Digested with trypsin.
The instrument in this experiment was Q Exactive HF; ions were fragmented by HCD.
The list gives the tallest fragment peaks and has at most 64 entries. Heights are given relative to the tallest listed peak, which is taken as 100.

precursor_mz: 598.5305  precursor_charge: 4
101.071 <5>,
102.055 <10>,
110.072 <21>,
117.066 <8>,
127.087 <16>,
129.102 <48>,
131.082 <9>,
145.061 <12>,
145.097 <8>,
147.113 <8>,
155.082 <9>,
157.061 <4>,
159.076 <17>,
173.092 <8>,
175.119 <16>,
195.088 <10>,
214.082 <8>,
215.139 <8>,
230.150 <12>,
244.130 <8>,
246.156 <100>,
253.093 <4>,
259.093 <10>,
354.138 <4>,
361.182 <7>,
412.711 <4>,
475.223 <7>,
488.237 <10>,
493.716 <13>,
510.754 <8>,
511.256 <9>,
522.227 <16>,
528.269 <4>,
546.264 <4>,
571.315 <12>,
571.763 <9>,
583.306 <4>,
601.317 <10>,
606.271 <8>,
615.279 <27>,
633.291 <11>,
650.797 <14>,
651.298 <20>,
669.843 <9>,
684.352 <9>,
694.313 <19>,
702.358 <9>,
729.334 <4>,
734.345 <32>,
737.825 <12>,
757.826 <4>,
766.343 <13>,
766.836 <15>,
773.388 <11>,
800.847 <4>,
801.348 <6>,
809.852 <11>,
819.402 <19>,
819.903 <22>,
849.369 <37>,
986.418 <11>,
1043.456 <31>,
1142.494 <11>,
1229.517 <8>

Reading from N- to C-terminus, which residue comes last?
R, arginine.

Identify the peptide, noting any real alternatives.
{"TKEELTASGSSASVGHDTSANDAR": "99%"}

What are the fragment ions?
imm E (102.055), imm H (110.072), internal-SG-CO (117.066), internal-AS-CO (131.082), internal-SG (145.061), internal-TA-CO (145.097), internal-TA-H2O (155.082), internal-AS (159.076), internal-TA (173.092), y1 (175.119), internal-GH (195.088), internal-LT (215.139), b2 (230.150), internal-SVG (244.130), y2 (246.156), internal-HD (253.093), internal-EE (259.093), internal-HDT (354.138), y3 (361.182), y4 (475.223), b4 (488.237), y9^2+ (493.716), y10^2+ (522.227), y5 (546.264), y11^2+ (571.763), b5-H2O (583.306), b5 (601.317), y12-H2O^2+ (606.271), y12^2+ (615.279), y6 (633.291), y13^2+ (650.797), y13^2+ isotope (651.298), b6-H2O (684.352), y14^2+ (694.313), b6 (702.358), y7 (734.345), y15^2+ (737.825), y16-NH3^2+ (757.826), y16^2+ (766.343), y17-H2O^2+ (800.847), y17-NH3^2+ (801.348), y17^2+ (809.852), y8 (849.369), y9 (986.418), y10 (1043.456)

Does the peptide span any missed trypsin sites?
The number of missed sites is 1: after K2.